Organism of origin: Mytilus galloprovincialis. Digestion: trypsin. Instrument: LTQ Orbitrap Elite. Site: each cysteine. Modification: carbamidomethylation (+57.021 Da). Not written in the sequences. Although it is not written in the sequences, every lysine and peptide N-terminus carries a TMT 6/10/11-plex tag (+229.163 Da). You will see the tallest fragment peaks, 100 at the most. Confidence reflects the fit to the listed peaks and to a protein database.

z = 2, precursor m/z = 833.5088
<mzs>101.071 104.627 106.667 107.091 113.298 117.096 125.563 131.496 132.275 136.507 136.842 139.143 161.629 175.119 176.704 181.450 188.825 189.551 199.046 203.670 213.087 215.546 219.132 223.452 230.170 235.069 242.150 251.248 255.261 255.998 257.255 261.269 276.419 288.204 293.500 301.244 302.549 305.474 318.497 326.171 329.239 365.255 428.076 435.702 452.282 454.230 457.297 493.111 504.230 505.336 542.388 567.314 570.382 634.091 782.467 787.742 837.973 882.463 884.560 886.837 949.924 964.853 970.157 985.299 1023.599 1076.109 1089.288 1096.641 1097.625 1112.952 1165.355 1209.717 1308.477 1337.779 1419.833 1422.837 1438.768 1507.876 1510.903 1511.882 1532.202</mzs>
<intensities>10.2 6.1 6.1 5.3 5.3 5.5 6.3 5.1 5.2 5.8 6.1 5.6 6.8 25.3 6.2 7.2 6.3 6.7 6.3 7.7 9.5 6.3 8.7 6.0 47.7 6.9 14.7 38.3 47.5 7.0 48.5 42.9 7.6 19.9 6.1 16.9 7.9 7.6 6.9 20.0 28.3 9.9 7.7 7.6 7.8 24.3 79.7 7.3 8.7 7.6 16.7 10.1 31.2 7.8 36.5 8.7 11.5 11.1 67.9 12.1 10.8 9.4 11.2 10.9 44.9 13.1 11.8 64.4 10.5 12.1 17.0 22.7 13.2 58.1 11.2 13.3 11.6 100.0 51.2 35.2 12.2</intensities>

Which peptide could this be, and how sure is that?
VQIPDLQILELR - 99%

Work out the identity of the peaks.
- 101.071: immonium Q
- 175.119: y1
- 230.170: cleaved tag
- 288.204: y2
- 301.244: a1
- 326.171: int IPD
- 329.239: b1
- 454.230: int QIPD
- 457.297: b2
- 542.388: a3
- 567.314: int PDLQI
- 570.382: b3
- 782.467: b5
- 884.560: y7
- 1023.599: b7
- 1096.641: y9
- 1209.717: y10
- 1337.779: y11

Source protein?
Kindlin 2 (MGAL_10B009479, A0A8B6G210), residues 90 to 101.